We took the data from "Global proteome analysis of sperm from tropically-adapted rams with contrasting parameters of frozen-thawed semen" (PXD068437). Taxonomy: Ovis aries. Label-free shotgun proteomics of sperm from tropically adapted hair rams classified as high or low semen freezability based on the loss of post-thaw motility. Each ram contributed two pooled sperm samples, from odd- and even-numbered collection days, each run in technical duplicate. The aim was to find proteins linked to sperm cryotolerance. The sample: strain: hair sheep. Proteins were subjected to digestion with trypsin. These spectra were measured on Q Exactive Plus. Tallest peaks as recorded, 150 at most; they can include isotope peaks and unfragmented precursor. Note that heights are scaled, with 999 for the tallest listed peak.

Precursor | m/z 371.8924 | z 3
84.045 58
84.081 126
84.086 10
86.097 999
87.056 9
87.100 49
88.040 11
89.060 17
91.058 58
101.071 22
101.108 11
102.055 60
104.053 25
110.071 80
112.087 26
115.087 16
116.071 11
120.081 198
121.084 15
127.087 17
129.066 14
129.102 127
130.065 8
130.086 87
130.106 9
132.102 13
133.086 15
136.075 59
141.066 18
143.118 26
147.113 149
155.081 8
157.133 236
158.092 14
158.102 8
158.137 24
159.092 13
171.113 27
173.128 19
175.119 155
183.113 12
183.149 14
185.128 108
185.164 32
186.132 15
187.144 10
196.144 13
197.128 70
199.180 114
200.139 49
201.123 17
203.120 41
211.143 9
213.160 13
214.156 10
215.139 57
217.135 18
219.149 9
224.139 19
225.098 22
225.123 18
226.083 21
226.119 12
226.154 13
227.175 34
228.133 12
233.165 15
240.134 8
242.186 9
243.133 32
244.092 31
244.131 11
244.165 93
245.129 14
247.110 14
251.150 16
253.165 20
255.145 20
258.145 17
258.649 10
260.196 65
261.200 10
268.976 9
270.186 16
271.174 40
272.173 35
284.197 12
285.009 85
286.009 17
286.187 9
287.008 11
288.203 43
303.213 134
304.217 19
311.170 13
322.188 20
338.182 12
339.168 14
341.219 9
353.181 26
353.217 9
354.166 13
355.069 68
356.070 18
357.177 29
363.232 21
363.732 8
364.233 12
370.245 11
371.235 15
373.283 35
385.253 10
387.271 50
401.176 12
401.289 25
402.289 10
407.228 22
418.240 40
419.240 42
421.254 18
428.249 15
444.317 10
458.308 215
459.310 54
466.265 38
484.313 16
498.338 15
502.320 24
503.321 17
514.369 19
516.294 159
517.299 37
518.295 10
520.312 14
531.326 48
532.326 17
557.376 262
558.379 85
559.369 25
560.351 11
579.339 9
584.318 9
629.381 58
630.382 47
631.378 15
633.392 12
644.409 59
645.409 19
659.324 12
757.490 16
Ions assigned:
175.12 y1 +R
303.21 y2 +K
418.24 y3 +D
531.33 y4 +L
644.41 y5 +L
757.49 y6 +L
243.13 b2 +LE
357.18 b3 +N
158.09 y1-NH3
286.19 y2-NH3
370.25 y6-H2O++
225.12 b2-H2O
339.17 b3-H2O
215.14 a2
341.22 internal-NLL
84.05 immonium E-H2O
84.08 immonium K-NH3
86.10 immonium L/I
87.06 immonium N
88.04 immonium D
101.11 immonium K
102.06 immonium E
112.09 immonium R-NH3
87.10 immonium L/I M+1
304.22 y2 M+1
532.33 y4 M+1
645.41 y5 M+1
Sequence: LENLLLDKR (99%)
Modified residues: none | Intensity explained: 32% | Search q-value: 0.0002 | Neutral mass: 1112.655 Da | Residues whose order the peaks leave open: L1-E2